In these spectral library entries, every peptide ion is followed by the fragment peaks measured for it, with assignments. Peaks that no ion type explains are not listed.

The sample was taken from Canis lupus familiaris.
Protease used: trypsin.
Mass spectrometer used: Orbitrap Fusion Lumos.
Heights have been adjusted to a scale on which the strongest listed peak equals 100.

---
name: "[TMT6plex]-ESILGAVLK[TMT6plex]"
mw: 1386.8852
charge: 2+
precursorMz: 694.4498
peak_mz: [230.170, 331.218, 359.213, 376.276, 446.246, 489.360, 531.336, 559.330, 588.431, 659.465, 672.412, 685.450, 716.488, 729.438, 800.474, 829.572, 899.544, 1012.632, 1029.691]
relInt: [100, 16, 46, 48, 48, 27, 37, 49, 19, 22, 22, 39, 56, 25, 40, 43, 41, 14, 25]
ann: ["tag ion", "a1", "b1", "y1", "b2", "y2", "a3", "b3", "y3", "y4", "b4", "prec-H2O^2", "y5", "b5", "b6", "y6", "b7", "b8", "y8"]
Posterior probability: 99%

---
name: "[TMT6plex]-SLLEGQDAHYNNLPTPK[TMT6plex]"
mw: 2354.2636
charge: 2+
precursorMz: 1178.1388
peak_mz: [110.071, 229.092, 230.170, 317.201, 376.276, 402.290, 430.286, 473.328, 529.212, 543.371, 574.376, 653.421, 671.429, 729.366, 729.437, 784.513, 857.496, 972.521, 1012.596, 1043.559, 1152.617, 1180.618, 1571.772]
relInt: [5, 4, 28, 16, 17, 7, 27, 100, 6, 16, 6, 8, 51, 5, 5, 6, 9, 47, 7, 20, 11, 22, 21]
ann: ["imm H", "internal-NN", "tag ion", "b1", "y1", "a2", "b2", "y2", "internal-HYNN", "b3", "y3", "y4-H2O", "y4", "b11^2", "b5", "y5", "b6", "b7", "y7", "b8", "a9", "b9", "b12"]
Posterior probability: 99%

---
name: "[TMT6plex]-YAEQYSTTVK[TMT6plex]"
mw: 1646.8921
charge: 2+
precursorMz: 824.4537
peak_mz: [230.170, 376.276, 393.234, 464.270, 475.344, 565.315, 576.395, 593.313, 693.377, 721.373, 764.473, 856.445, 884.443, 927.537, 971.468, 1173.563, 1255.675]
relInt: [100, 53, 23, 31, 12, 12, 10, 37, 12, 40, 20, 11, 12, 19, 24, 12, 18]
ann: ["tag ion", "y1", "b1", "b2", "y2", "a3", "y3", "b3", "a4", "b4", "y5", "a5", "b5", "y6", "b6", "b8", "y9"]
Posterior probability: 99%